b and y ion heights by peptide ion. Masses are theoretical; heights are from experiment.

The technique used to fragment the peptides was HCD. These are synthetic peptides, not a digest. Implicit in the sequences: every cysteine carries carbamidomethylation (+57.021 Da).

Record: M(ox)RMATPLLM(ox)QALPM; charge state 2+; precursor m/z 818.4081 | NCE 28
150.058 (5) = y1
247.111 (100) = y2
360.195 (4) = y3
465.749 (4) = b8 2+
506.221 (10) = b4
539.266 (11) = b9 2+
603.296 (28) = b10 2+
607.269 (17) = b5
638.814 (61) = b11 2+
695.356 (9) = b12 2+
817.406 (8) = b7
930.490 (10) = b8
1077.525 (7) = b9
1276.621 (7) = b11
1389.705 (39) = b12

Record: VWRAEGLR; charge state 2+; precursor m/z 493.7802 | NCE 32
175.119 (100) = y1
286.155 (19) = b2
288.203 (9) = y2
345.224 (44) = y3
350.182 (5) = b6 2+
351.206 (12) = y6 2+
442.256 (17) = b3
444.246 (19) = y7 2+
474.267 (14) = y4
513.293 (6) = b4
545.304 (65) = y5
642.336 (46) = b5
699.357 (36) = b6
812.441 (58) = b7

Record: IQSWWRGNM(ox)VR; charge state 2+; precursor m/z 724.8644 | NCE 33
175.119 (100) = y1
242.150 (56) = b2
274.187 (12) = y2
329.182 (26) = b3
592.287 (18) = y5
604.293 (8) = y9 2+
857.442 (11) = b6
1028.506 (7) = b8
1274.610 (12) = b10

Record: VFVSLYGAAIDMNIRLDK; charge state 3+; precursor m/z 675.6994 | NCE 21
147.113 (3) = y1
247.144 (49) = b2
346.213 (11) = b3
433.245 (4) = b4
546.329 (4) = b5
594.824 (2) = y10 2+
658.853 (19) = y12 2+
709.392 (2) = b6
740.385 (39) = y13 2+
796.927 (16) = y14 2+
840.443 (75) = y15 2+
889.492 (3) = y7
889.977 (100) = y16 2+
963.511 (17) = y17 2+

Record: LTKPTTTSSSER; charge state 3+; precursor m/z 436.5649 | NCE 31
175.119 (13) = y1
215.139 (12) = b2
239.616 (3) = y4 2+
283.132 (3) = y5 2+
304.162 (3) = y2
333.656 (2) = y6 2+
343.234 (2) = b3
391.194 (29) = y3
478.226 (66) = y4
483.230 (24) = y9 2+
541.334 (3) = b5
547.278 (22) = y10 2+
565.258 (100) = y5
597.802 (9) = y11 2+
642.382 (7) = b6
666.305 (32) = y6
743.430 (2) = b7
767.353 (10) = y7
868.401 (9) = y8
965.453 (41) = y9

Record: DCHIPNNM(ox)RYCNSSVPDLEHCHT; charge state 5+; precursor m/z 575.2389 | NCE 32
120.066 (12) = y1
129.066 (1) = y2 2+
257.124 (6) = y2
263.608 (1) = b4 2+
266.118 (1) = y6 3+
276.065 (3) = b2
277.611 (2) = y4 2+
336.812 (11) = y8 3+
342.132 (1) = y5 2+
369.155 (2) = b6 2+
398.674 (6) = y6 2+
413.124 (47) = b3
417.155 (8) = y3
426.177 (2) = b7 2+
439.854 (1) = b10 3+
456.187 (5) = y7 2+
493.197 (1) = b11 3+
504.714 (100) = y8 2+
526.208 (31) = b4
554.214 (12) = y4
560.222 (2) = b13 3+
577.745 (2) = b9 2+
597.764 (2) = y10 2+
623.261 (1) = b5
641.280 (1) = y11 2+
659.277 (3) = b10 2+
683.257 (4) = y5
737.304 (2) = b6
739.292 (3) = b11 2+
796.314 (8) = b12 2+
796.341 (8) = y6
851.346 (1) = b7
883.346 (1) = b14 2+
911.368 (5) = y7
1008.420 (12) = y8

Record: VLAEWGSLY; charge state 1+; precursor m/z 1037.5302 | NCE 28
182.081 (4) = y1
213.160 (33) = b2
284.197 (39) = b3
295.165 (14) = y2
382.197 (10) = y3
413.239 (100) = b4
439.219 (8) = y4
599.319 (73) = b5
625.298 (95) = y5
656.340 (56) = b6
743.372 (58) = b7
754.341 (11) = y6
825.378 (9) = y7
856.456 (40) = b8
938.462 (2) = y8

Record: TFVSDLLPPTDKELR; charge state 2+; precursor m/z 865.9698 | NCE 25
175.119 (2) = y1
249.123 (9) = b2
288.203 (4) = y2
348.192 (3) = b3
435.224 (1) = b4
478.264 (7) = y8 2+
534.806 (1) = y9 2+
545.341 (4) = y4
550.251 (5) = b5
591.348 (2) = y10 2+
648.862 (1) = y11 2+
660.367 (1) = y5
663.335 (13) = b6
692.378 (4) = y12 2+
741.912 (6) = y13 2+
761.415 (1) = y6
776.419 (12) = b7
815.446 (1) = y14 2+
858.468 (4) = y7
873.472 (1) = b8
955.521 (100) = y8
1068.605 (12) = y9
1181.689 (3) = y10
1296.716 (2) = y11
1383.748 (5) = y12
1443.737 (2) = b13
1556.821 (1) = b14

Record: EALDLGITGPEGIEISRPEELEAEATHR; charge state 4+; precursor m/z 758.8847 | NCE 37
175.119 (34) = y1
201.087 (37) = b2
312.178 (5) = y2
314.171 (7) = b3
342.675 (2) = y6 2+
429.198 (21) = b4
484.263 (25) = y4
542.282 (4) = b5
599.304 (12) = b6
613.305 (12) = y5
641.307 (4) = y11 2+
684.342 (29) = y6
712.388 (9) = b7
719.358 (10) = y12 2+
721.694 (19) = y19 3+
740.701 (2) = y20 3+
762.874 (30) = y13 2+
813.385 (12) = y7
819.416 (44) = y14 2+
870.457 (1) = b9
883.937 (94) = y15 2+
926.469 (8) = y8
940.479 (26) = y16 2+
968.496 (2) = y27 3+
968.990 (100) = y17 2+
1033.511 (34) = y18 2+
1055.512 (6) = y9
1082.037 (38) = y19 2+
1110.548 (39) = y20 2+
1110.573 (39) = b21 2+
1153.573 (3) = b12
1161.072 (32) = y21 2+
1184.554 (1) = y10
1217.614 (2) = y22 2+
1246.125 (4) = y23 2+
1281.607 (15) = y11
1395.700 (2) = b14
1637.824 (1) = y14

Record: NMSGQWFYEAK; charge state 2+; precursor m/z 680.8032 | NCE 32
147.113 (14) = y1
218.150 (35) = y2
246.091 (64) = b2
333.123 (13) = b3
347.193 (19) = y3
390.144 (2) = b4
510.256 (52) = y4
518.203 (2) = b5
657.324 (43) = y5
704.282 (2) = b6
843.404 (49) = y6
851.350 (2) = b7
971.462 (6) = y7
1028.484 (44) = y8
1115.516 (100) = y9
1246.556 (3) = y10

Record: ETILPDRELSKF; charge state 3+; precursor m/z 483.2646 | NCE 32
166.086 (13) = y1
231.098 (5) = b2
294.181 (9) = y2
344.182 (1) = b3
381.213 (4) = y3
390.224 (4) = y6 2+
447.738 (3) = y7 2+
494.297 (1) = y4
496.264 (100) = y8 2+
552.806 (24) = y9 2+
609.348 (2) = y10 2+
779.441 (3) = y6
894.468 (4) = y7
991.521 (20) = y8
1104.605 (2) = y9

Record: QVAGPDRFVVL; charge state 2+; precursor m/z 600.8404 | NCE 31
132.102 (10) = y1
228.134 (18) = b2
231.170 (17) = y2
299.171 (6) = b3
356.193 (1) = b4
423.248 (2) = y7 2+
436.225 (4) = b8 2+
485.759 (4) = b9 2+
535.293 (4) = b10 2+
633.408 (7) = y5
724.374 (1) = b7
748.435 (1) = y6
845.488 (17) = y7
871.442 (4) = b8
902.509 (35) = y8
970.510 (14) = b9
973.547 (100) = y9
1069.579 (3) = b10
1072.615 (5) = y10